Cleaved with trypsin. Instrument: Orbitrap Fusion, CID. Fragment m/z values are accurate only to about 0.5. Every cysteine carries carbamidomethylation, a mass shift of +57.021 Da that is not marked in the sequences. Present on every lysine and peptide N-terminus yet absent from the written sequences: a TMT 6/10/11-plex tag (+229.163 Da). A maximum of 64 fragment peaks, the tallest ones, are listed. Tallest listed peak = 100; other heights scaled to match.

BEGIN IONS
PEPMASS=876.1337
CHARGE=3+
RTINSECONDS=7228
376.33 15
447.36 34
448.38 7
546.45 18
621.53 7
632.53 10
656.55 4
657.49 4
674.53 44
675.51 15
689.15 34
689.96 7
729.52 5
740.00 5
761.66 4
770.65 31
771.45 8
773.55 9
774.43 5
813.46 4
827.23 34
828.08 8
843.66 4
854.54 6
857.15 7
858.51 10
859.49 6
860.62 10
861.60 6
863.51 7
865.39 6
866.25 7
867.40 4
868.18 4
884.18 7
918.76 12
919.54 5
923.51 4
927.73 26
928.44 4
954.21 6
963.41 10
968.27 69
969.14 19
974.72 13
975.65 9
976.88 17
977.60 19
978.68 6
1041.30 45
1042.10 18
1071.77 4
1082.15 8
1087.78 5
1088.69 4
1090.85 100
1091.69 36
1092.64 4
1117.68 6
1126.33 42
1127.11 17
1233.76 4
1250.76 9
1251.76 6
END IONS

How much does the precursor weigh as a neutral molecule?
2625.379 Da, obtained as 3 × (m/z − 1.00728).

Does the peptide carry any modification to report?
No, none to report.

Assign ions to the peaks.
376.33  y(1)
447.36  y(2)
546.45  y(3)
674.53  y(4)
773.55  y(5)
860.62  y(6)
974.72  y(7)
1087.78  y(8)
1250.76  y(9)
729.52  b(4)
632.53  b(8)(2+)
689.15  b(9)(2+)
770.65  b(10)(2+)
827.23  b(11)(2+)
884.18  b(12)(2+)
927.73  b(13)(2+)
976.88  b(14)(2+)
1041.30  b(15)(2+)
1090.85  b(16)(2+)
1126.33  b(17)(2+)
656.55  y(4)-H2O
657.49  y(4)-NH3
843.66  y(6)-NH3
1233.76  y(9)-NH3
918.76  b(13)-H2O(2+)
968.27  b(14)-H2O(2+)
448.38  y(2) iso1
675.51  y(4) iso1
774.43  y(5) iso1
861.60  y(6) iso1
975.65  y(7) iso1
1088.69  y(8) iso1
1251.76  y(9) iso1

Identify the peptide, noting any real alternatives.
HFTNPYCNIYLNSVQVAK (prob. 0.99)

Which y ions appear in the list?
y1, y2, y3, y4, y5, y6, y7, y8 and y9.

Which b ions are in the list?
b4, b8, b9, b10, b11, b12, b13, b14, b15, b16 and b17.